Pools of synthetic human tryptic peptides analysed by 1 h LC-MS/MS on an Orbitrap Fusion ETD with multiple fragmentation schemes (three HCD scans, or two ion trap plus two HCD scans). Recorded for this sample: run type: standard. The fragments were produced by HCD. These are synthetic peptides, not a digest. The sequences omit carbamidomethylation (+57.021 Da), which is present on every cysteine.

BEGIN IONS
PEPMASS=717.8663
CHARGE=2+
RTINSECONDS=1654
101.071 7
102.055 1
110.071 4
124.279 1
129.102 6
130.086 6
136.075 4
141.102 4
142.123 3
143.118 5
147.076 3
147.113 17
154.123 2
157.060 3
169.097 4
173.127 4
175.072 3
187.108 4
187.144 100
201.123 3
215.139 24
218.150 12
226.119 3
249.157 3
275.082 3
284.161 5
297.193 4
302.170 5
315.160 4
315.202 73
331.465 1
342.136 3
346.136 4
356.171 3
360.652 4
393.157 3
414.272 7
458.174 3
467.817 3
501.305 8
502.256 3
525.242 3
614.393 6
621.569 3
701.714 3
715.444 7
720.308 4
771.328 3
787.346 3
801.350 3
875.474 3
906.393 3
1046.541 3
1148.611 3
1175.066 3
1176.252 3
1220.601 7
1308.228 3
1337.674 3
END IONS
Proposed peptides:
* TLSSGNCTLSVPAK [almost certain]
Modified residues: only the fixed ones
Elemental formula: C59H103N17O22S
Mass error: -0.3 ppm
Intensity explained: 77%
Cleavages seen: 11 of 13
Precursor neutral mass: 1433.718 Da
Order taken from the database: T1-L2, G5-N6
Fragment matches:
mz,ion
147.113,y1
218.150,y2
315.202,y3
414.272,y4
501.305,y5
614.393,y6
715.444,y7
875.474,y8
1046.541,y10
1220.601,y12
215.139,b2
302.170,b3
720.308,b7
129.102,y1-H2O
130.086,y1-NH3
201.123,y2-NH3
297.193,y3-H2O
284.161,b3-H2O
187.144,a2
141.102,int(PA-CO)
147.076,int(SS-CO)
157.060,int(SS-H2O)
169.097,int(PA)
175.072,int(SS)
187.108,int(SV)
275.082,int(NC)
346.136,int(SSGN)